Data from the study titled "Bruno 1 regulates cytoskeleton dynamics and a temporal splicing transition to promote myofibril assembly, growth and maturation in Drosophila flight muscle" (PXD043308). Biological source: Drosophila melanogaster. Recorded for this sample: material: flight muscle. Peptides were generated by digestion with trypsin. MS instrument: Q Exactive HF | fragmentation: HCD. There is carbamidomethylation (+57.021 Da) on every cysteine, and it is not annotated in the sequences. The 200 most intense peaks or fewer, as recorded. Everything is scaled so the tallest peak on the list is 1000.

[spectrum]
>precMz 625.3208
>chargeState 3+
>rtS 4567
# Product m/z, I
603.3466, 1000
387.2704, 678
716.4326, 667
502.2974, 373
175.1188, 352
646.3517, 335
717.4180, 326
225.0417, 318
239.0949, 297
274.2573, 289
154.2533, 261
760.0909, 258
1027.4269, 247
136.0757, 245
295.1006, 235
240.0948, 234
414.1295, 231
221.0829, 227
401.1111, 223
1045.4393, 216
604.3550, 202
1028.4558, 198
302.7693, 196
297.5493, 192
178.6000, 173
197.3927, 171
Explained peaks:
175.1188  y1+
387.2704  y3+
502.2974  y4+
603.3466  y5+
716.4326  y6+
1045.4393  b9+
401.1111  b3-H2O+
1027.4269  b9-H2O+
604.3550  y5+ 13C
Leading candidate: EECIGHFTALLTDLVR - 90%
Calculated monoisotopic mass: 1872.9404 Da
Precursor error: +0.1 ppm
Cleavages seen: 6 of 15
Residues whose order the peaks leave open: E1-A9, L14-V15